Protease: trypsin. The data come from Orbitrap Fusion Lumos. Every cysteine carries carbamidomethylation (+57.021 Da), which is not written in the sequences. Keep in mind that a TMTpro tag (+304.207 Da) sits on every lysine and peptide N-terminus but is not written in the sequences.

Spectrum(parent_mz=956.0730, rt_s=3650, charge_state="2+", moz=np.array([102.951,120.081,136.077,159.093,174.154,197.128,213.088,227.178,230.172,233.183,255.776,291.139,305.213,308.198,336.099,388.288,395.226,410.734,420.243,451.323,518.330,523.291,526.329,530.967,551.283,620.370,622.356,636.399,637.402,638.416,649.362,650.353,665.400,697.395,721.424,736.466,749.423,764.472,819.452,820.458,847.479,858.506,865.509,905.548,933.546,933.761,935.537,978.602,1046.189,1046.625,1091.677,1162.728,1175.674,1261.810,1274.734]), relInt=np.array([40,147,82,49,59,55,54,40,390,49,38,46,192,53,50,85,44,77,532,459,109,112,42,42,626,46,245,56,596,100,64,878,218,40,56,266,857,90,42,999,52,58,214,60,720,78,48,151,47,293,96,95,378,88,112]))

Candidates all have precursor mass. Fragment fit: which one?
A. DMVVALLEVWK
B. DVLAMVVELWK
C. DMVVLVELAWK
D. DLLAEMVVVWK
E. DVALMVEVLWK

DMVVALLEVWK, choice A.

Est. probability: 99%
Assignments: [(451.323, "y1+ +K"), (637.402, "y2+ +W"), (736.466, "y3+ +V"), (865.509, "y4+ +E"), (978.602, "y5+ +L"), (1091.677, "y6+ +L"), (1162.728, "y7+ +A"), (420.243, "b1+ +D"), (551.283, "b2+ +M"), (650.353, "b3+ +V"), (749.423, "b4+ +V"), (820.458, "b5+ +A"), (933.546, "b6+ +L"), (1046.625, "b7+ +L"), (1175.674, "b8+ +E"), (1274.734, "b9+ +V"), (620.370, "y2-NH3+"), (523.291, "a2+"), (622.356, "a3+"), (721.424, "a4+"), (905.548, "a6+"), (227.178, "int(LL)"), (159.093, "W immonium"), (305.213, "intact tag")]